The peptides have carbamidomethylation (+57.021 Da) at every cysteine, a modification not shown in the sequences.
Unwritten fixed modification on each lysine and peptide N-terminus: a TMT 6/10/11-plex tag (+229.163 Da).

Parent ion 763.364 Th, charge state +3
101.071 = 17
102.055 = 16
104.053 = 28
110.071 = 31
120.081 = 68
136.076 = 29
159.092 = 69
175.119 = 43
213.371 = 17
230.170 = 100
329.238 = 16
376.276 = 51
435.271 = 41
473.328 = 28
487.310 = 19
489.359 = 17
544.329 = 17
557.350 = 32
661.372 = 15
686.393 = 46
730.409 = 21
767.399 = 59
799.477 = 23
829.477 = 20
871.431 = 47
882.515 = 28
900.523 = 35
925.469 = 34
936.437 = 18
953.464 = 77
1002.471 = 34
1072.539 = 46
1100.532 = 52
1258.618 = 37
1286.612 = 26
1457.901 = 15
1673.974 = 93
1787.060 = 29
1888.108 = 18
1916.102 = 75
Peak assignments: 175.119 -> y1+ +R | 435.271 -> y3+ +FL | 871.431 -> y7+ | 1002.471 -> y8+ +M | 767.399 -> b4+ | 953.464 -> b6+ +GE | 1100.532 -> b7+ +F | 1286.612 -> b8+ +W | 936.437 -> b6-NH3+ | 925.469 -> a6+ | 1072.539 -> a7+ | 1258.618 -> a8+ | 102.055 -> E immonium | 104.053 -> M immonium | 110.071 -> H immonium | 120.081 -> F immonium | 159.092 -> W immonium | 230.170 -> tag ion
Match: RHEDGEFWMSFSDFLR
Match probability: 0.90
Formula: C101[13C]4H147N26[15N]O29S
Monoisotopic mass: 2287.0683 Da
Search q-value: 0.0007
Protein match: Calpain-2 catalytic subunit (CAPN2, P17655)
Position in protein: 318-333
Observed mass: 2287.070 Da
Order not fixed by the main ion series: R1-D4, G5-E6, S10-D13, F14-L15

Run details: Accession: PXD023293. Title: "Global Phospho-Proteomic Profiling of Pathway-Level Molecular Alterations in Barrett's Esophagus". organism=Homo sapiens. Recorded for this sample: material: esophageal biopsy; multiplexed: Barrett's esophagus, paired adjacent normal and non-Barrett's control biopsies. Digestion: trypsin. Note that the instrument was Q Exactive HF-X. Fragment peaks have been charge-reduced to 1+ wherever their charge could be determined.